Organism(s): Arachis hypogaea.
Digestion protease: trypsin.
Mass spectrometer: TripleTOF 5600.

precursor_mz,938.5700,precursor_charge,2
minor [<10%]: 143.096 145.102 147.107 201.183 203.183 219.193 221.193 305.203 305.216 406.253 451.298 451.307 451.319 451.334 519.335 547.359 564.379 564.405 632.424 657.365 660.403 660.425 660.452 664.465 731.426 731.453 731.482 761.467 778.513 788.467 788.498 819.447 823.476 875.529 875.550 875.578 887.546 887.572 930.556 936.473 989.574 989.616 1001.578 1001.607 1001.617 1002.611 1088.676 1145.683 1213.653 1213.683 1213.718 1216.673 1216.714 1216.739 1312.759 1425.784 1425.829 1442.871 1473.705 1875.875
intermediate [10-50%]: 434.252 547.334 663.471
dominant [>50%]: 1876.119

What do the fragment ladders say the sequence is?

The precursor sits at m/z 938.5700 with charge 2+, so the neutral mass is 1875.125 Da.

We read the y series from the C-terminus, starting from water plus a proton (19.018):
y1 451.319: +432.301 = K(+304.21)
y2 564.405: +113.086 = L/I
y3 663.471: +99.066 = V
y5 875.550: +212.079 = a gap that may be D + P (this step gives no order)
y6 989.574: +114.024 = N
y 1145.683: +156.109 = a gap that may be R, or G + V (this step gives no order)
y 1216.714: +71.031 = A
y 1442.871: +226.157 = maybe L/I + L/I
Interval from the last y ion to the full peptide (MH+): 433.26 = E with the terminal +304.21

b series | from N-terminus | start H+ (1.007):
b1 434.252: +433.245 = E with the terminal +304.21
b2 547.334: +113.082 = L/I
b3 660.425: +113.091 = L/I
b4 731.453: +71.028 = A
b5 788.467: +57.014 = G
b6 887.546: +99.079 = V
b7 1001.607: +114.061 = N
b9 1213.683: +212.076 = a gap that may be D + P (this step gives no order)
b10 1312.759: +99.076 = V
b11 1425.829: +113.070 = L/I
(MH+ - H2O) less the final b ion: 432.29 = K(+304.21)

These singly charged ions give only part of the sequence: [+304.2054]-ELLAGVN(212.076 Da)VLK[+304.2054]. Read L as L or I.

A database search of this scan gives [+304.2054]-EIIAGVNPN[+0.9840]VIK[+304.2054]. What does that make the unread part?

The gap of 212.076 is PN[+0.9840], calculated 212.080.
Total: 1875.129 Da calculated, 1875.125 Da from the precursor.

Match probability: 98%
Annotated peaks: 406.253 (a1); 434.252 (b1); 451.319 (y1); 519.335 (a2); 547.334 (b2); 564.405 (y2); 632.424 (a3); 660.425 (b3); 663.471 (y3); 731.453 (b4); 761.467 (y4-NH3); 788.467 (b5); 875.550 (y5); 887.546 (b6); 989.574 (y6); 1001.607 (b7); 1088.676 (y7); 1145.683 (y8); 1213.683 (b9); 1216.714 (y9); 1312.759 (b10); 1425.829 (b11); 1442.871 (y11)